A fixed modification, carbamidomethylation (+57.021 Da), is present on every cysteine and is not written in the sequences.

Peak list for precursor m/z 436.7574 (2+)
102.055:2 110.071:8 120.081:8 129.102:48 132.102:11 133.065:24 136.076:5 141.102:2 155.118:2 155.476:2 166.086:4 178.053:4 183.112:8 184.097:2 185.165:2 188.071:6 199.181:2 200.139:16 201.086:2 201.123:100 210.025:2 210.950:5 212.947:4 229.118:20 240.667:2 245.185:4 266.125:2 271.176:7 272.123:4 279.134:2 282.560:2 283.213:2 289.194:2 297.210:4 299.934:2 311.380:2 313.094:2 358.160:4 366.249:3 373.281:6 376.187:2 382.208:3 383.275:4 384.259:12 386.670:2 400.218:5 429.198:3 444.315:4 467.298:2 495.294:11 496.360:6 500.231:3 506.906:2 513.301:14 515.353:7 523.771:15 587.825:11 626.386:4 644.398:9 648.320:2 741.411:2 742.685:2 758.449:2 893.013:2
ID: DLEAALKL, low / DLEAAKIL, low
Neutral mass: 871.500 Da
Annotation (best match):
- 102.055: immonium E
- 132.102: y1+
- 201.123: a2+
- 229.118: b2+
- 272.123: EAA internal
- 358.160: b3+
- 373.281: y3+
- 384.259: AALK internal
- 429.198: b4+
- 444.315: y4+
- 500.231: b5+
- 515.353: y5+
- 626.386: y6-H2O+
- 644.398: y6+
- 741.411: b7+

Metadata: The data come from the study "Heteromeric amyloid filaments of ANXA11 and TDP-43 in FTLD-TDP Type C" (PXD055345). Sample: Homo sapiens. The peptides result from digestion with chymotrypsin. Spectra were recorded on Q Exactive Plus using HCD fragmentation.